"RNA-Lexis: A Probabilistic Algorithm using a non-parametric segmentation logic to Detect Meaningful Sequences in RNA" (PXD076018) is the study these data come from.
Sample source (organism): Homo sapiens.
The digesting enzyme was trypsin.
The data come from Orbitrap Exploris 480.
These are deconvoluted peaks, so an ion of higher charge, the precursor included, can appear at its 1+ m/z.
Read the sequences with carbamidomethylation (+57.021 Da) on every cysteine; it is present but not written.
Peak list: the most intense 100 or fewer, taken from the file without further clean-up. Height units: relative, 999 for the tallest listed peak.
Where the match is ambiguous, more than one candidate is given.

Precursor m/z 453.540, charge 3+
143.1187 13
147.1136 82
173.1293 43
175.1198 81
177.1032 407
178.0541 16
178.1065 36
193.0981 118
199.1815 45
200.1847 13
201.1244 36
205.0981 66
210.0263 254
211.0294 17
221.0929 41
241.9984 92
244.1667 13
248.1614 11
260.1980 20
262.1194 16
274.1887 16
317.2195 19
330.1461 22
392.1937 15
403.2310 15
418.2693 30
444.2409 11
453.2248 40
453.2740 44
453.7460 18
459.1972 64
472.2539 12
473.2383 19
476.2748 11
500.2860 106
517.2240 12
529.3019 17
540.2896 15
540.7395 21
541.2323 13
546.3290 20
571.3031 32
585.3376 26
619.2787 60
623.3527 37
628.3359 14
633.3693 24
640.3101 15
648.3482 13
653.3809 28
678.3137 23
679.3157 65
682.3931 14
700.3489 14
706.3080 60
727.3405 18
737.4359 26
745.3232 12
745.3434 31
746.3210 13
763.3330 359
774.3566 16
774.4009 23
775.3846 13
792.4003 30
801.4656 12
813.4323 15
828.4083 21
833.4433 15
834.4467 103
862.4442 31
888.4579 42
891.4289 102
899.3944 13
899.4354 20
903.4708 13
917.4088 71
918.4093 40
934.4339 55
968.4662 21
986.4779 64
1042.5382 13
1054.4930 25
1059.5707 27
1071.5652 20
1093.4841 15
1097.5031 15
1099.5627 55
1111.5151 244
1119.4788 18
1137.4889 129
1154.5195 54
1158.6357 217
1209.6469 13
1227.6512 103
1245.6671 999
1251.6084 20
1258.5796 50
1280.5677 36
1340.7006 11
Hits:
1. GFGYK(carb)GSCFHR 0.90
Modifications: carbamylation on K5
Molecular formula: C60H83N19O16S
Calculated mass: 1357.5986 Da
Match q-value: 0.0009
Protein: Peptidyl-prolyl cis-trans isomerase A (PPIA, P62937)
Residues: 45-55
Taxon: Homo sapiens
Labelled peaks: 175.1198 (y1+), 177.1032 (a2+), 178.1065 (a2+ isotope), 205.0981 (b2+), 262.1194 (b3+), 392.1937 (int GYK(carb)), 540.7395 (y8-NH3++), 619.2787 (y4+), 706.3080 (y5+), 745.3232 (y6-H2O+), 763.3330 (y6+), 917.4088 (y7-NH3+), 918.4093 (y7-NH3+ isotope), 934.4339 (y7+), 1097.5031 (y8+), 1137.4889 (y9-NH3+), 1154.5195 (y9+)